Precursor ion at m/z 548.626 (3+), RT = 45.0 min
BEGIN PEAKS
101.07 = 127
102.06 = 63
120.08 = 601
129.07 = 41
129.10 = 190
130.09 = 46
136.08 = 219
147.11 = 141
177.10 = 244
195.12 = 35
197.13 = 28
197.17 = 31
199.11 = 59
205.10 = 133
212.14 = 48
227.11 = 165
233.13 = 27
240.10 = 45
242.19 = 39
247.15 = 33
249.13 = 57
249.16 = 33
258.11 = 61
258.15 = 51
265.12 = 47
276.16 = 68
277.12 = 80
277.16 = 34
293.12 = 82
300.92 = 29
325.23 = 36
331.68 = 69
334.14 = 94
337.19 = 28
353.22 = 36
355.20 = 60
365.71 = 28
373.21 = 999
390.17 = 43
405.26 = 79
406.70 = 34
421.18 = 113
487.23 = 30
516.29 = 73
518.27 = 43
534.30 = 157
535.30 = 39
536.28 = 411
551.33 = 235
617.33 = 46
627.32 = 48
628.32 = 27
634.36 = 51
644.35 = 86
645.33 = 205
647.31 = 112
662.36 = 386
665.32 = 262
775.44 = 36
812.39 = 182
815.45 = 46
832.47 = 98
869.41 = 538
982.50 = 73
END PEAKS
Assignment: KIYEQLGFEYPEK - 0.90
Mods: none
Theoretical neutral mass: 1642.8243 Da
Share of listed intensity explained: 90%
Bonds covered: 11 of 12
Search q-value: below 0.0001
Protein: Methionine--tRNA ligase (metG, A0AB35FXN5)
Location: 514-526
Order not fixed by the main ion series: K1-I2
Peak assignments:
- 373.21: y3
- 120.08: imm(F)
- 869.41: y7
- 536.28: y4
- 662.36: b5
- 665.32: y5
- 177.10: GF-CO internal
- 136.08: imm(Y)
- 645.33: b5-NH3
- 129.10: y1-H2O
- 812.39: y6
- 227.11: PE internal
- 534.30: b4
- 147.11: y1
- 205.10: GF internal
- 101.07: imm(Q)
- 421.18: YEQ internal
- 647.31: y5-H2O
- 832.47: b7
- 334.14: GFE internal
- 644.35: b5-H2O
- 293.12: YE internal
- 277.12: FE internal
- 405.26: b3
- 516.29: b4-H2O
- 982.50: y8
- 331.68: b5²⁺
- 276.16: y2
- 102.06: imm(E)
- 258.11: EQ internal
- 355.20: y3-H2O
- 199.11: PE-CO internal
- 249.13: FE-CO internal
- 634.36: a5
- 258.15: y2-H2O
- 627.32: b10-H2O²⁺
- 265.12: YE-CO internal
- 130.09: y1-NH3
- 815.45: b7-NH3
- 240.10: EQ-H2O internal
- 518.27: y4-H2O
- 390.17: EYP internal
- 242.19: b2
- 775.44: b6
- 277.16: IY internal
- 406.70: y6²⁺
- 249.16: IY-CO internal

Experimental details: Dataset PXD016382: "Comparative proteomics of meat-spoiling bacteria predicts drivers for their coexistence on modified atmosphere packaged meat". Recorded for this sample: material: bacterial cells; medium: meat simulation medium; time: exponential growth phase. The digesting enzyme was trypsin. Acquisition details: instrument Q Exactive HF-X, fragmentation HCD.